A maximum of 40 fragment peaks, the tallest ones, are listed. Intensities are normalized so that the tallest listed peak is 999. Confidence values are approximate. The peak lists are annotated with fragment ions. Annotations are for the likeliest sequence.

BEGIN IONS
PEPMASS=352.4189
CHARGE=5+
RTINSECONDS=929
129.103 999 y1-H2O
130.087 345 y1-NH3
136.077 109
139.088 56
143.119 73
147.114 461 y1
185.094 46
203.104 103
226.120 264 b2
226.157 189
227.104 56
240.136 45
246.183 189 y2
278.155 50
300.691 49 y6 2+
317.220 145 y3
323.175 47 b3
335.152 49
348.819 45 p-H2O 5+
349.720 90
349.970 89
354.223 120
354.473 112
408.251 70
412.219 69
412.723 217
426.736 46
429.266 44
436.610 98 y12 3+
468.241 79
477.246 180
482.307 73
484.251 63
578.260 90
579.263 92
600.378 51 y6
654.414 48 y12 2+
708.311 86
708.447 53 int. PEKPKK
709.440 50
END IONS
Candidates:
#1 KN(-17.03)PKPEKPKKPSVAVK 0.35
Neutral mass: 1757.058 Da

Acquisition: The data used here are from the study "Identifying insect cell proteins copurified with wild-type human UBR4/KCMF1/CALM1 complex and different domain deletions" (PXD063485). Material from Trichoplusia ni was analysed. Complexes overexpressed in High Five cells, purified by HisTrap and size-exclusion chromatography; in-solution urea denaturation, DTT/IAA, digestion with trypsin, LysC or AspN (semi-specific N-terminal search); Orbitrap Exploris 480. Recorded for this sample: strain: High Five cells; material: purified recombinant human UBR4/KCMF1/CALM1 complex with copurified insect proteins; extract: HisTrap affinity and size-exclusion purification. The protease here was trypsin. Fragmentation was carried out by HCD, with Orbitrap Exploris 480 as the instrument.